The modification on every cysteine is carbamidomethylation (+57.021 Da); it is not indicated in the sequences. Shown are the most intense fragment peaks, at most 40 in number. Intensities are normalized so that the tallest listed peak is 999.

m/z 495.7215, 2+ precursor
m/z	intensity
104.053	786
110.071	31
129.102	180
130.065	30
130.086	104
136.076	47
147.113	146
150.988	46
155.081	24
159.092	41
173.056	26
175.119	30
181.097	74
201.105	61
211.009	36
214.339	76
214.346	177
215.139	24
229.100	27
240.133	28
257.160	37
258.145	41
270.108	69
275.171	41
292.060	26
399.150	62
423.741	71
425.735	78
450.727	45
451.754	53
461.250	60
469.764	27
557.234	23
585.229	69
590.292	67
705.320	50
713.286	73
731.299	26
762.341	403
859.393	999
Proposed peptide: MPGDEWQK
Assignment confidence: very high, 99%
PTMs: none; Elemental formula: C43H63N11O14S; Monoisotopic mass: 989.4277 Da; Error: +0.8 ppm; Share of listed intensity explained: 78%; Protein match: 1,4-alpha-glucan branching enzyme GlgB (glgB, P52981); Species: Synechocystis sp.; Neutral mass: 989.428 Da
Fragment matches: y1 147.113; y2 275.171; y3 461.250; y4 590.292; y5 705.320; y6 762.341; y7 859.393; b2 229.100; y1-H2O 129.102; y1-NH3 130.086; y2-H2O 257.160; y2-NH3 258.145; a2 201.105; int. PG 155.081; int. GD 173.056; int. PGD 270.108; int. PGDE 399.150; int. PGDEW 585.229; int. PGDEWQ 713.286; M immonium 104.053; W immonium 159.092

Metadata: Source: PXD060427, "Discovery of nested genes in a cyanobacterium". The sample was taken from Synechocystis sp. PCC 6803. Sample details: strain: PCC 6803; material: cells; genotype: wild type with plasmid pVZ322S expressing Slr1079-3xFLAG; treatment: bait: Slr1079-3xFLAG; time: 24 h after rhamnose induction; medium: CD medium (high-density cultivation); extract: anti-FLAG co-immunoprecipitation eluate. Proteins were proteolysed with trypsin. The mass spectrometer used for acquisition was Q Exactive HF. Where isotope peaks gave a fragment's charge, it was converted to its singly charged m/z.